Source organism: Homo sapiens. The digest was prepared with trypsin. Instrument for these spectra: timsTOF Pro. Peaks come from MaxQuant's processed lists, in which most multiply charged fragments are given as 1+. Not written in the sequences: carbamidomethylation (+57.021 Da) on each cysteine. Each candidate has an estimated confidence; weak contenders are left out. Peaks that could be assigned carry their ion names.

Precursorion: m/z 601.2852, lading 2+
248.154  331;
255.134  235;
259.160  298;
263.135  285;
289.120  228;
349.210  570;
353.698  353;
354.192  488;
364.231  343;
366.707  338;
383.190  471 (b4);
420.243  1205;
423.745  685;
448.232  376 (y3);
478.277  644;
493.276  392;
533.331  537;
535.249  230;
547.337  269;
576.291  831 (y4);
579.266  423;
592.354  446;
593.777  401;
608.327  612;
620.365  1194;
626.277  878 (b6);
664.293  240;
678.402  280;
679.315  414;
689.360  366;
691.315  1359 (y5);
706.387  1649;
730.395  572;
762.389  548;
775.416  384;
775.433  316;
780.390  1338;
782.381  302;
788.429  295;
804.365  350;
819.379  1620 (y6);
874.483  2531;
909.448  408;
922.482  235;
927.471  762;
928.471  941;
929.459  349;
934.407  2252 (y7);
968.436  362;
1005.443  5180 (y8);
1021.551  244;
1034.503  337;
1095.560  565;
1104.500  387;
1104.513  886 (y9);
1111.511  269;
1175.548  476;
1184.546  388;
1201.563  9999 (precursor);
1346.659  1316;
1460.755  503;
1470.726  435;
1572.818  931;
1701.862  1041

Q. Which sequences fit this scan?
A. PVADQDQCIR (prob. 0.99)